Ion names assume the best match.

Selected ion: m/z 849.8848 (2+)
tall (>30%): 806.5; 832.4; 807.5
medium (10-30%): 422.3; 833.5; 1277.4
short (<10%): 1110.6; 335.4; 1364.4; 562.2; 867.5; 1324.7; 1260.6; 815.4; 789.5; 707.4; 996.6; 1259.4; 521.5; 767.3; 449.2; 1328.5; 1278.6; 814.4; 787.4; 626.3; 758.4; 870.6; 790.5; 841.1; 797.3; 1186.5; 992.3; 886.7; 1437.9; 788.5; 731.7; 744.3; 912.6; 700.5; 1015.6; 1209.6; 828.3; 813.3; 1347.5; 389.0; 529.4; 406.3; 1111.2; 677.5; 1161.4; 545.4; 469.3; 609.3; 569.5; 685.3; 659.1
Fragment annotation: {"335.4": "y3", "422.3": "y4", "521.5": "y5", "707.4": "y6", "867.5": "y7", "996.6": "y8", "1110.6": "y9", "1324.7": "y11", "832.4": "b7", "1277.4": "b10", "1364.4": "b11", "814.4": "b7-H2O", "815.4": "b7-NH3", "1259.4": "b10-H2O", "1260.6": "b10-NH3", "833.5": "b7 iso1"}
Best match: TC[+57.0215]IDVNEC[+57.0215]WVSPGR[+6.0201]
Confidence: 99%
Backbone bonds with an ion: 8 of 13 | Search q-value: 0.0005 | Taxon: Mus musculus | Order taken from the database: T1-I3, D4-V5, P12-R14

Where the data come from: The material is from Mus musculus. Sample conditions: strain: TtT/GF; material: cultured cells; silac mix: vehicle (light) and TGFβ (heavy); fraction: fraction 4. Proteins were cut into peptides with trypsin. The spectra were recorded on LTQ Orbitrap. The fragment scans are low resolution (about ±0.5 m/z).